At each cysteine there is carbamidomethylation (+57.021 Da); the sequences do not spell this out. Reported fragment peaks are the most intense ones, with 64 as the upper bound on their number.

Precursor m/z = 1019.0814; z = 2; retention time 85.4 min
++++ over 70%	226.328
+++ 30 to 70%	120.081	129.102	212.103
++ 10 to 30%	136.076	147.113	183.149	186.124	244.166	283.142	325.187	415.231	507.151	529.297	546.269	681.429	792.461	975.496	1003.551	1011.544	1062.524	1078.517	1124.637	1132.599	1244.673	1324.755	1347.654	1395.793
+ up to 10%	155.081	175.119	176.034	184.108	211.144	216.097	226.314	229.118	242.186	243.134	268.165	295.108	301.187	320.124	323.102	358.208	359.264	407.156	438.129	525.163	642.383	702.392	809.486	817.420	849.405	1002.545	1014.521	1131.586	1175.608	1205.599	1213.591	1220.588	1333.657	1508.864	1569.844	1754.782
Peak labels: 129.10 -> y1-H2O | 147.11 -> y1 | 244.17 -> y2 | 301.19 -> y3 | 529.30 -> b5 | 642.38 -> b6 | 681.43 -> y7 | 792.46 -> y8-NH3 | 809.49 -> y8 | 1011.54 -> y10 | 1124.64 -> y11 | 1324.76 -> y13 | 1395.79 -> y14 | 1508.86 -> y15
Best match: SALKELATVLSDQPGLLGPK (almost certain, 99%)
Chemical formula: C91H157N23O29
Theoretical neutral mass: 2036.1518 Da
Precursor mass error: -1.7 ppm
Matched intensity: 27%
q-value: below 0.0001
Precursor neutral mass: 2036.148 Da
Residues whose order the peaks leave open: S1-E5, T8-V9, S11-D12, P14-L17
Apparently also in the isolation window: YGKDATNVGDEGGFAPNILENSEALELVK, charge 3, m/z 1017.50; its peaks: 359.26 -> y3 | 849.41 -> b8 | 1002.55 -> y9 | 1131.59 -> y10 | 1244.67 -> y11

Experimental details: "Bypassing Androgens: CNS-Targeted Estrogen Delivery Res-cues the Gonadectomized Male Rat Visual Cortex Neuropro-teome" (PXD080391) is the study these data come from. The sample is from Rattus norvegicus. The sample: strain: Brown Norway; material: visual cortex; treatment: orchiectomy. Digestion of the proteins employed trypsin. What were the spectra measured on? Orbitrap Exploris 480.